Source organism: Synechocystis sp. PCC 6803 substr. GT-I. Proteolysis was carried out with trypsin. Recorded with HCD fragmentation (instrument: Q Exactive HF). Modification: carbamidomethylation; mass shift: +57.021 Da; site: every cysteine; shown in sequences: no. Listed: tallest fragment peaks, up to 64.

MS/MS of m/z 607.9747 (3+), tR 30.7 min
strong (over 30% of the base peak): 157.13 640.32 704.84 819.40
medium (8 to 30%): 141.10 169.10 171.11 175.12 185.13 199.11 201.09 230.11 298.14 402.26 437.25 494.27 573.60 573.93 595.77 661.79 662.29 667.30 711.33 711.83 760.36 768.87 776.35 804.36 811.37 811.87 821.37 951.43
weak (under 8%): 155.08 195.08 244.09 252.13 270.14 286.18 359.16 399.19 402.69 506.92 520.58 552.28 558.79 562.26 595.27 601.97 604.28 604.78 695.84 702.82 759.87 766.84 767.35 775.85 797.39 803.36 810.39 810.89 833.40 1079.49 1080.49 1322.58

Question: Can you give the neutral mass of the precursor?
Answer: Computed: 1820.902 Da. Method: (m/z − 1.00728) × 3.

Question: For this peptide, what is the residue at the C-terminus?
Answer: R = arginine.

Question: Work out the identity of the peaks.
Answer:
157.13	a2
175.12	y1
185.13	b2
230.11	internal TQ
286.18	b3
359.16	internal TQE
402.26	y3
494.27	y8^2+
558.79	y9^2+
601.97	parent-H2O^3+
640.32	y10^2+
695.84	y11-H2O^2+
704.84	y11^2+
759.87	y12-H2O^2+
760.36	y12-NH3^2+
768.87	y12^2+
810.39	y13-H2O^2+
810.89	y13-NH3^2+
819.40	y13^2+

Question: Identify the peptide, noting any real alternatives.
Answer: AITQEYEQQITDARR
Assignment confidence: confident, 99%
Competing matches: none in contention
Looks chimeric with: TPAEVNQQFHDDYVR (3+), giving b2 199.11, b3 270.14, b4 399.19, y3 437.25, y4 552.28, y5 667.30, y6 804.36, y7 951.43, y8 1079.49